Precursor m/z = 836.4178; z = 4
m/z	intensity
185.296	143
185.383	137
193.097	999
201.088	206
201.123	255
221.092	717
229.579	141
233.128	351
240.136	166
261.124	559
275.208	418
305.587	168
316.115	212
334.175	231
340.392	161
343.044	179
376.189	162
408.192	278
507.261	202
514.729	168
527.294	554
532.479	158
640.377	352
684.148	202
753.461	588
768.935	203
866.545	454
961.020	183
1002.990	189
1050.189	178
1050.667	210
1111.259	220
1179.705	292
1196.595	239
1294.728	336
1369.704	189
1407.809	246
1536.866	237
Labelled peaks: 193.097 a2; 201.088 EA internal; 201.123 LS internal; 221.092 b2; 233.128 PY-CO internal; 261.124 PY internal; 275.208 y2; 316.115 DEA internal; 334.175 b3; 408.192 PYF internal; 507.261 PYFV internal; 527.294 y4; 640.377 y5; 753.461 y6; 768.935 y13++; 866.545 y7; 1050.667 y9; 1179.705 y10; 1294.728 y11; 1407.809 y12; 1536.866 y13
Leading candidate: GYLSPYFVTNSETM(ox)EAELDEALILIHDKK (confidence 0.90)
Calculated monoisotopic mass: 3341.6377 Da | Explained intensity: 73% | Bonds covered: 12 of 28 | Organism: Chlorobaculum tepidum | Neutral mass: 3341.642 Da | Order taken from the database: G1-Y2, S4-A16, A21-L22, H26-D27

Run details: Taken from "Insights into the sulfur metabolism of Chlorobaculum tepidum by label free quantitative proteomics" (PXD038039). Sample: Chlorobaculum tepidum TLS. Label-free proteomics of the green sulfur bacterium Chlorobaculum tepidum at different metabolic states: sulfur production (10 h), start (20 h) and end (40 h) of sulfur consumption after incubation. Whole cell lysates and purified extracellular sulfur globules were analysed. The enzyme used for digestion was trypsin. The spectra were recorded with HCD fragmentation.